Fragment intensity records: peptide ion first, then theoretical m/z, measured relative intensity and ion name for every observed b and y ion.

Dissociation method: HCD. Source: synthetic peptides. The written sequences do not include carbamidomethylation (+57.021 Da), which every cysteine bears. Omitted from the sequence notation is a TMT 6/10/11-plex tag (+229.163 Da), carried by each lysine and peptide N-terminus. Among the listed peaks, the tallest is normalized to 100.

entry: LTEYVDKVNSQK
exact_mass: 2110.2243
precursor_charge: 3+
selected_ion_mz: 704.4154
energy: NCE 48
mass_to_charge: [343.254, 376.276, 444.302, 504.334, 573.345, 581.371, 591.366, 705.409, 736.408, 804.478, 835.476, 950.503]
rel_int: [90, 65, 49, 17, 100, 11, 27, 29, 45, 15, 12, 40]
assignment: ["b1", "y1", "b2", "y2", "b3", "y6++", "y3", "y4", "b4", "y5", "b5", "b6"]

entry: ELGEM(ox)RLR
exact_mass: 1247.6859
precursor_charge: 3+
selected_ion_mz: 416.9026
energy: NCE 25
mass_to_charge: [175.119, 222.656, 288.203, 296.173, 359.213, 444.304, 445.747, 472.297, 481.252, 529.318, 537.794, 658.361]
rel_int: [27, 5, 8, 95, 21, 2, 11, 14, 13, 25, 13, 100]
assignment: ["y1", "y3++", "y2", "y4++", "b1", "y3", "y7++", "b2", "b6++", "b3", "b7++", "b4"]

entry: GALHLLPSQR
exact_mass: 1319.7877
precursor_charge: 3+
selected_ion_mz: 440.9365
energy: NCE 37
mass_to_charge: [175.119, 244.135, 287.192, 303.178, 304.690, 358.229, 361.232, 390.210, 471.313, 487.262, 600.346, 608.372, 713.430, 721.456]
rel_int: [15, 4, 3, 2, 30, 26, 2, 6, 100, 53, 20, 24, 14, 2]
assignment: ["y1", "y4++", "b1", "y2", "b4++", "b2", "b5++", "y3", "b3", "y4", "y5", "b4", "y6", "b5"]

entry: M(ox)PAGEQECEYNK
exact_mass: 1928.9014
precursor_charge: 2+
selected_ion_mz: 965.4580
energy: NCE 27
mass_to_charge: [376.276, 377.206, 490.319, 545.295, 602.317, 653.382, 731.360, 777.359, 782.425, 859.418, 942.455, 988.461, 1071.498, 1199.556, 1277.534, 1385.620, 1553.710]
rel_int: [18, 100, 13, 7, 3, 21, 13, 64, 5, 4, 15, 7, 5, 8, 5, 3, 34]
assignment: ["y1", "b1", "y2", "b3", "b4", "y3", "b5", "y11++", "y4", "b6", "y5", "b7", "y6", "y7", "b9", "y9", "y11"]